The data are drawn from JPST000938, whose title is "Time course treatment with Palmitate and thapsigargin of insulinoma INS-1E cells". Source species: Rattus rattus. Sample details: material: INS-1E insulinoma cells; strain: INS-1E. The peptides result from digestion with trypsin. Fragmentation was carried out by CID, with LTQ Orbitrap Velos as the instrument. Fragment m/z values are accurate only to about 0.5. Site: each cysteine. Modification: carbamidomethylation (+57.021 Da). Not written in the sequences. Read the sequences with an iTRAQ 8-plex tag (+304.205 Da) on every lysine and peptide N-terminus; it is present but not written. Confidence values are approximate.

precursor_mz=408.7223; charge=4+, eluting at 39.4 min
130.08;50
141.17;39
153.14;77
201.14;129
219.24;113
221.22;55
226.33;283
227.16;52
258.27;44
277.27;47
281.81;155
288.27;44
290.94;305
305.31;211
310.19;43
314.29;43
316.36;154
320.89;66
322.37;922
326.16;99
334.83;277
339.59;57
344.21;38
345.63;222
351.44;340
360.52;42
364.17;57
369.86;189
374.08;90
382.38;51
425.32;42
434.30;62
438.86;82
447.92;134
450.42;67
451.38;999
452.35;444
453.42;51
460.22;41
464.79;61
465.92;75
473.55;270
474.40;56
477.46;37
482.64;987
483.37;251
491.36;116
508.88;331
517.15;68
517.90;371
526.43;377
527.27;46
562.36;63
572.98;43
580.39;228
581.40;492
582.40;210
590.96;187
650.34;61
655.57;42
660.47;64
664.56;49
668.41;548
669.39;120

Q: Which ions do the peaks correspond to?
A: y1 +K (451.38); y1²⁺ (226.33); y2 +E (580.39); y2²⁺ (290.94); y4²⁺ +SA (369.86); y7²⁺ +SPE (526.43); y8²⁺ +E (590.96); b2 +FE (581.40); b3 +S (668.41); b5²⁺ +PE (447.92); b6²⁺ +S (491.36); y2-H2O (562.36); b5-H2O²⁺ (438.86); y6²⁺ or b6-H2O²⁺ (482.64); b2 iso1 (582.40); b3 iso1 (669.39)

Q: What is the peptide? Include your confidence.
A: FESPESAEK - 99%

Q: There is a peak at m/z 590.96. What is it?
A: m/z 590.96 is labelled y8²⁺, which refers to the last 8 residues (ESPESAEK), charge 2+.